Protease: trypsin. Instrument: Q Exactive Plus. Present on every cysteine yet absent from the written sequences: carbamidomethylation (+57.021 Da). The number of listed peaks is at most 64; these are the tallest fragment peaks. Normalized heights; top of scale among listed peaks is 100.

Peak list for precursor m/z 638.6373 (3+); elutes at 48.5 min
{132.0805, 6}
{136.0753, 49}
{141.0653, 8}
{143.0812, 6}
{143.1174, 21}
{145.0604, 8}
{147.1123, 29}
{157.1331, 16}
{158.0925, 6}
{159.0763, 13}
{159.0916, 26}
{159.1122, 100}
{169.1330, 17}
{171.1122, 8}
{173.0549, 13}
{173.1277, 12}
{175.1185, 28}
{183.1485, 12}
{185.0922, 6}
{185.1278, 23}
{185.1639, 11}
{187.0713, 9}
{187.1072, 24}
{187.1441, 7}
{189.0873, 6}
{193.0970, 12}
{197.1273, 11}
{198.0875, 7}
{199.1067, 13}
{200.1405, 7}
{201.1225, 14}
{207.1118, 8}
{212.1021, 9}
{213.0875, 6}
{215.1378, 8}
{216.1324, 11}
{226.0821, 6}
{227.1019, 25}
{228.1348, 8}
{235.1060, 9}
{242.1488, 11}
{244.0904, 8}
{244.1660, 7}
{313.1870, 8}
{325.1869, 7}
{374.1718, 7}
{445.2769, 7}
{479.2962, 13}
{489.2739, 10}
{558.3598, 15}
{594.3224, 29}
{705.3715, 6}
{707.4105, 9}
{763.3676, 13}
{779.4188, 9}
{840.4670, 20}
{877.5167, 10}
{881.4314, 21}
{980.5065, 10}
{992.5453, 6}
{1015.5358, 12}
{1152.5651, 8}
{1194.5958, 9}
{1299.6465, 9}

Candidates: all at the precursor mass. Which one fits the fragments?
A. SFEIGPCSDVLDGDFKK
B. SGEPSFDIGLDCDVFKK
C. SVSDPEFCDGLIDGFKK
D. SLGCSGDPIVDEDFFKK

C: SVSDPEFCDGLIDGFKK. Matched b and y ions by option: 3 for A, 3 for B, 10 for C and 2 for D.

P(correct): 0.99
Fragment assignments: 147.1123 [y1] | 159.1122 [a2] | 187.1072 [b2] | 374.1718 [internal PEF] | 479.2962 [y4] | 594.3224 [y5] | 707.4105 [y6] | 763.3676 [y13++] | 877.5167 [y8] | 992.5453 [y9] | 1152.5651 [y10] | 1299.6465 [y11]